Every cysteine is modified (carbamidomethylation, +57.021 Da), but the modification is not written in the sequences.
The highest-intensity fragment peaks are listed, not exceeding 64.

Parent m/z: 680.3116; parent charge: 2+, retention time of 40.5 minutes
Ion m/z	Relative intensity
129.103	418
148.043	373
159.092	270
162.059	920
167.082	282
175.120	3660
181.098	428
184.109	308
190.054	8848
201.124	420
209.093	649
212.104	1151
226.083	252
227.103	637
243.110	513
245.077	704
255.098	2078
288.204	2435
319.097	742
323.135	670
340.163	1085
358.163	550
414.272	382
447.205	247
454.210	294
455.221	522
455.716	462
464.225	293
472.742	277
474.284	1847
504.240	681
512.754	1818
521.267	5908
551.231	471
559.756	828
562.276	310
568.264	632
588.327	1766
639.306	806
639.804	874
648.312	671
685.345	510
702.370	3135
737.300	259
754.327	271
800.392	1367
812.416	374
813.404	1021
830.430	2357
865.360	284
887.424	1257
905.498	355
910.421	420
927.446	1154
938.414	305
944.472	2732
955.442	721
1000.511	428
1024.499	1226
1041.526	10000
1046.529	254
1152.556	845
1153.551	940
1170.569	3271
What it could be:
  [Acetyl]-M[Oxidation]EPNQNNWLR (prob. 99%)
Modifications: acetylation on the N-terminus and oxidation on M1; Elemental formula: C57H86N18O19S; Bond coverage: 9 of 9; Measured neutral mass: 1358.609 Da; Order not fixed by the main ion series: none
Fragment matches: 1041.526 -> y8, 190.054 -> b1, 521.267 -> y8^2+, 175.120 -> y1, 1170.569 -> y9, 702.370 -> y5, 944.472 -> y7, 288.204 -> y2, 830.430 -> y6, 255.098 -> b2-CH4SO, 474.284 -> y3, 512.754 -> y8-NH3^2+, 588.327 -> y4, 1024.499 -> y8-NH3, 927.446 -> y7-NH3, 212.104 -> internal PN, 340.163 -> internal PNQ, 813.404 -> y6-NH3, 1153.551 -> y9-NH3, 162.059 -> a1, 1152.556 -> y9-H2O, 319.097 -> b2, 648.312 -> prec-CH4SO^2+, 209.093 -> internal EP-H2O, 227.103 -> internal EP, 243.110 -> internal NQ, 685.345 -> y5-NH3, 184.109 -> internal PN-CO, 464.225 -> y7-NH3^2+, 472.742 -> y7^2+, 754.327 -> internal PNQNNW, 159.092 -> imm. W

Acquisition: The sample was obtained from Homo sapiens. For these spectra the fragmentation method was HCD.